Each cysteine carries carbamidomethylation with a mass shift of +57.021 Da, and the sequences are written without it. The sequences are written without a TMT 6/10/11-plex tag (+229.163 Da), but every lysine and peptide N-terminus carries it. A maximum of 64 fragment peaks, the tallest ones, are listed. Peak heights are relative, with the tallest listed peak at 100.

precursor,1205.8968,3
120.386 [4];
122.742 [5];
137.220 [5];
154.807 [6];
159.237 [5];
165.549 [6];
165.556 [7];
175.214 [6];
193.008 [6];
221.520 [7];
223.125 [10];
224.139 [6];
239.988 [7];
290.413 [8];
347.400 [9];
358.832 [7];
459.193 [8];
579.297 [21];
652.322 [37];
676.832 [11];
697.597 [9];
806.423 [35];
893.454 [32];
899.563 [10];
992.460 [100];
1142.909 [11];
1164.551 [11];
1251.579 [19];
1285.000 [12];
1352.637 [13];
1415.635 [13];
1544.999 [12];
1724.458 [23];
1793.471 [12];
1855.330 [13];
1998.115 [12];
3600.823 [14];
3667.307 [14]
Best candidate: FSDNISTASEASETAGSGFLYSATPGADVCFAR 0.90
PTMs: only the fixed ones
Elemental formula: C153[13C]4H236N39[15N]O56S
Monoisotopic mass: 3614.6674 Da
Error: +0.3 ppm
Order not fixed by the main ion series: F1-D3, N4-I5, T7-Y21, A23-T24, P25-D28, V29-R33
Peak assignments: 652.32 -> y5+, 992.46 -> y9+, 1164.55 -> y11+, 1251.58 -> y12+, 579.30 -> b3+, 806.42 -> b5+, 893.45 -> b6+

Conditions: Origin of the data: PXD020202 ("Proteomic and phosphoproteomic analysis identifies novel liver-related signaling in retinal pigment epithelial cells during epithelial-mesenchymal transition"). Sample species: Homo sapiens. Sample details: strain: hiPSC-derived retinal pigment epithelium (from IMR-90 fibroblast iPSCs); material: cells. Cleavage enzyme: trypsin. Instrument used: Q Exactive. Fragment peaks have been charge-reduced to 1+ wherever their charge could be determined.